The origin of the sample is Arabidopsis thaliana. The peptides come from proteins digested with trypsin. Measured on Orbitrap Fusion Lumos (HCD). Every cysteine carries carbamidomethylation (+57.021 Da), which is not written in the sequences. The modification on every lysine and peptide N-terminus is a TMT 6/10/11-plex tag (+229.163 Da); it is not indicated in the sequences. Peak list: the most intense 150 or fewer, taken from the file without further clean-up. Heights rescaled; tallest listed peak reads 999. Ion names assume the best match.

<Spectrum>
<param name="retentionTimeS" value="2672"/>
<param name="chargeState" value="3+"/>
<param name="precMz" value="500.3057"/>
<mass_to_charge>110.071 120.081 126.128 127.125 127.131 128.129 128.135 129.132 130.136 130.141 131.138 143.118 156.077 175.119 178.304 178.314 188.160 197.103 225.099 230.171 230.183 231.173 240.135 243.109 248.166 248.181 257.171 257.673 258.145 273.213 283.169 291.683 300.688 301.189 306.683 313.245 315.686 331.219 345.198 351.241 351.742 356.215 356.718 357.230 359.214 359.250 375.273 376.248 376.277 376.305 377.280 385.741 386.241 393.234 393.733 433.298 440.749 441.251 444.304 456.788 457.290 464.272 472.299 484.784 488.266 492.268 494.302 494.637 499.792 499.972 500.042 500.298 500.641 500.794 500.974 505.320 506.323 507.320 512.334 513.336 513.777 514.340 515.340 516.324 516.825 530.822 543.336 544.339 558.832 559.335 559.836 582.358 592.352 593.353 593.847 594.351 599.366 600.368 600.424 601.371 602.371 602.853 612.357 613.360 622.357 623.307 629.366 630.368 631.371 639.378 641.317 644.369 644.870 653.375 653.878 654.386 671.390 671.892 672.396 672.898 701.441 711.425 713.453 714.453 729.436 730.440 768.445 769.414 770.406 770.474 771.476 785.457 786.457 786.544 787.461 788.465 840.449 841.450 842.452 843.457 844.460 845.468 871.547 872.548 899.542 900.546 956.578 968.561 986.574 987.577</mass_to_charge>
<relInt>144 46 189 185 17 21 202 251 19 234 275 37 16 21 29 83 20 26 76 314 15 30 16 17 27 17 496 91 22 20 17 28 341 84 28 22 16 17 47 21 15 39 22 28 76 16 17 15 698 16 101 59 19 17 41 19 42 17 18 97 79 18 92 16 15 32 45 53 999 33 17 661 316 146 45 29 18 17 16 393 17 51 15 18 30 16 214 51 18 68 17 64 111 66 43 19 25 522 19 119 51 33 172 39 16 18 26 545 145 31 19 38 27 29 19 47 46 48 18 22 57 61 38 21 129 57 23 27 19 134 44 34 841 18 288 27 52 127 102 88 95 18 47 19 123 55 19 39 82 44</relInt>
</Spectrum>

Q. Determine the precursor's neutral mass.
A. Computed: 1497.895 Da. Method: (m/z − 1.00728) × 3.

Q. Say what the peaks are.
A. [(376.277, "y1"), (513.336, "y2"), (257.171, "y2^2"), (600.368, "y3"), (300.688, "y3^2"), (713.453, "y4"), (357.230, "y4^2"), (770.474, "y5"), (385.741, "y5^2"), (956.578, "y7"), (359.214, "b1"), (472.299, "b2"), (543.336, "b3"), (630.368, "b4"), (729.436, "b5"), (786.457, "b6"), (899.542, "b7"), (986.574, "b8"), (359.250, "y1-NH3"), (582.358, "y3-H2O"), (291.683, "y3-H2O^2"), (612.357, "b4-H2O"), (711.425, "b5-H2O"), (768.445, "b6-H2O"), (968.561, "b8-H2O"), (331.219, "a1"), (444.304, "a2"), (602.371, "a4"), (701.441, "a5"), (871.547, "a7"), (494.302, "prec-H2O^3"), (197.103, "internal SH-CO"), (225.099, "internal SH"), (240.135, "internal ASV-H2O"), (258.145, "internal ASV"), (110.071, "imm H"), (230.171, "cleaved tag"), (126.128, "reporter"), (127.125, "reporter"), (127.131, "reporter"), (128.129, "reporter"), (128.135, "reporter"), (129.132, "reporter"), (130.136, "reporter"), (130.141, "reporter"), (131.138, "reporter"), (231.173, "cleaved tag+i"), (257.673, "y2^2+i"), (301.189, "y3^2+i"), (377.280, "y1+i"), (386.241, "y5^2+i"), (494.637, "prec-H2O^3+i"), (514.340, "y2+i"), (515.340, "y2+2i"), (544.339, "b3+i"), (601.371, "y3+i"), (613.360, "b4-H2O+i"), (631.371, "b4+i"), (714.453, "y4+i"), (730.440, "b5+i"), (771.476, "y5+i"), (787.461, "b6+i"), (788.465, "b6+2i"), (872.548, "a7+i"), (900.546, "b7+i"), (987.577, "b8+i")]

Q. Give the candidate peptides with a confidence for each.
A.
1. ELASVGISHK: 0.99

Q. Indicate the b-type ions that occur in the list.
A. b1, b2, b3, b4, b5, b6, b7 and b8.

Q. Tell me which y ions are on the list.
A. y1, y2, y3, y4, y5 and y7.

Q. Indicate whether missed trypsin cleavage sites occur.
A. No missed cleavages.